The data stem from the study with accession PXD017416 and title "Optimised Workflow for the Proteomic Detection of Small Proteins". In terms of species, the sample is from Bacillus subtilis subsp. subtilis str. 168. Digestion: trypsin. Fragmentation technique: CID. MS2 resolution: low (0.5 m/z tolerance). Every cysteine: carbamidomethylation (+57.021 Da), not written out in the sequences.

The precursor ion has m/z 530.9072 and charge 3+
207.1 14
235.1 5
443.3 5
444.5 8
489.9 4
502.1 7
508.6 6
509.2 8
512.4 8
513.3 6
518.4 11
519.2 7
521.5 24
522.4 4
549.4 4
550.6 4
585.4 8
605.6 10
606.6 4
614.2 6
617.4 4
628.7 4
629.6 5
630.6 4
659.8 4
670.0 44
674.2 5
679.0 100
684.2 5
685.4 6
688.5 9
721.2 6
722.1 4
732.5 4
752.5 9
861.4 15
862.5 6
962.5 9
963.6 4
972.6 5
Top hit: SFEQHYDVSYTSK
Estimated probability: 99%
Close rivals: none in contention
Chemical formula: C71H99N17O25; Theoretical neutral mass: 1589.6998 Da; Intensity explained: 54%; Protein match: Uncharacterized protein YvzF (yvzF, C0H3R3); Location: 19-31; Protein's organism: Bacillus subtilis; Observed mass: 1589.700 Da; Residues whose order the peaks leave open: Q4-H5, Y6-D7, S9-Y10, T11-K13
Ion assignments:
  679.0 y11²⁺
  670.0 y11-H2O²⁺
  207.1 a2
  605.6 y10-H2O²⁺
  962.5 y8
  752.5 y12²⁺
  585.4 y5
  614.2 y10²⁺
  235.1 b2
  684.2 y6
  628.7 b10²⁺
  963.6 y8+i